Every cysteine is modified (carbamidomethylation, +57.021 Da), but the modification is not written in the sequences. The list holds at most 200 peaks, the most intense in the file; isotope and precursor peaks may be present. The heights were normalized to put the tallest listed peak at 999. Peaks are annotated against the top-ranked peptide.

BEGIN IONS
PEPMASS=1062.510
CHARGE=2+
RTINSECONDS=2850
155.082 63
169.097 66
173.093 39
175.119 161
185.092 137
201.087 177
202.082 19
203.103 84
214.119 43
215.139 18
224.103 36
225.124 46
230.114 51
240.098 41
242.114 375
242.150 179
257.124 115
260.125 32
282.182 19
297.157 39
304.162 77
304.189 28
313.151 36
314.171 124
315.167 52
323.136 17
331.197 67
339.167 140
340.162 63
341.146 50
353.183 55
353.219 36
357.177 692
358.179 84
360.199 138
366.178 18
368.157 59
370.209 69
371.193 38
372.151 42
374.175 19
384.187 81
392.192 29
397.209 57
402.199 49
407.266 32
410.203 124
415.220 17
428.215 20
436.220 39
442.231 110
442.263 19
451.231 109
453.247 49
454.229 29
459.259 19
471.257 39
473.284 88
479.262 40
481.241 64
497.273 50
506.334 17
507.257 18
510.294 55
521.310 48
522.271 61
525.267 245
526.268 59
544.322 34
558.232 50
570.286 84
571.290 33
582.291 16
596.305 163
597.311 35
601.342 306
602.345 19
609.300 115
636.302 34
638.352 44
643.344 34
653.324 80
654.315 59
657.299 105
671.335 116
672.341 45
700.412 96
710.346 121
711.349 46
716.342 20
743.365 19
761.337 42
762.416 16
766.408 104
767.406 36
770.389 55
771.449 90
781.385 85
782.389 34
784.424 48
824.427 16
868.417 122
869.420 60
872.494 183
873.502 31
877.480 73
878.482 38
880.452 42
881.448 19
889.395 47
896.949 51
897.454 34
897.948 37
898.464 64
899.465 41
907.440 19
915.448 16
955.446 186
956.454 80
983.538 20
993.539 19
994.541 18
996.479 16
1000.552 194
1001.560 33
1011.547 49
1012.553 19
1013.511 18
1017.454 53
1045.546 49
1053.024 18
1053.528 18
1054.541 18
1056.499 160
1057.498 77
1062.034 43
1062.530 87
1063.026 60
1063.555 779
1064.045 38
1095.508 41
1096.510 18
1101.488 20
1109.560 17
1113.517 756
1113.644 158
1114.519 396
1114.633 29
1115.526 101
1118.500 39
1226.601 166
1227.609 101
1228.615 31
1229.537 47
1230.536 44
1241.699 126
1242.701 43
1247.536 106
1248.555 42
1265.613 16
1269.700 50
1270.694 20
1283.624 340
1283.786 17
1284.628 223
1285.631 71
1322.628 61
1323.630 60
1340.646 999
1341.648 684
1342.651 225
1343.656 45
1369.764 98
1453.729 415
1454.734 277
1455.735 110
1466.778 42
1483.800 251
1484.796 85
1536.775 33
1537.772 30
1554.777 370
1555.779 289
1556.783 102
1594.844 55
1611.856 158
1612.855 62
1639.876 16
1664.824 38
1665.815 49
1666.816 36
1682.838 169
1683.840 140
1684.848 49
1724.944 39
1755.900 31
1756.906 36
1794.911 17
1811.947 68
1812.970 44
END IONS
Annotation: 203.103 y2 +SP, 260.125 y3 +G, 357.177 y4 +P, 428.215 y5 +A, 525.267 y6 +P, 596.305 y7 +A, 877.480 y10 +PAI, 374.175 b3 +LME, 761.337 b6 +MQQ, 889.395 b7 +Q, 1017.454 b8 +Q, 1118.500 b9 +T, 1247.536 b10 +E, 185.092 y2-H2O, 242.114 y3-H2O, 339.167 y4-H2O, 410.203 y5-H2O, 507.257 y6-H2O, 762.416 y9-H2O, 1101.488 b9-NH3, 1229.537 b10-H2O, 358.179 y4+i, 526.268 y6+i, 597.311 y7+i, 878.482 y10+i, 1230.536 b10-H2O+i
Proposed sequence: LMEMQQQQTEPAIAPAPGSP
Match probability: 0.90
Calculated mass: 2123.0027 Da; Explained intensity: 15%; Bond coverage: 12 of 19; Protein match: Sll0761 protein (sll0761, Q55617); Order not shown by the fragments: L1-E3, M4-Q6, P11-I13, S19-P20

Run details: Species of origin: Synechocystis sp. PCC 6803 substr. GT-I. Sample conditions: strain: PCC 6803 substrain GT-I; material: cells; medium: BG-11; setting: turbidostat photobioreactor, artificial day-night light regime, 7% CO2. Cleavage enzyme: trypsin. The peptide ions were fragmented by HCD; the mass spectrometer was Q Exactive HF.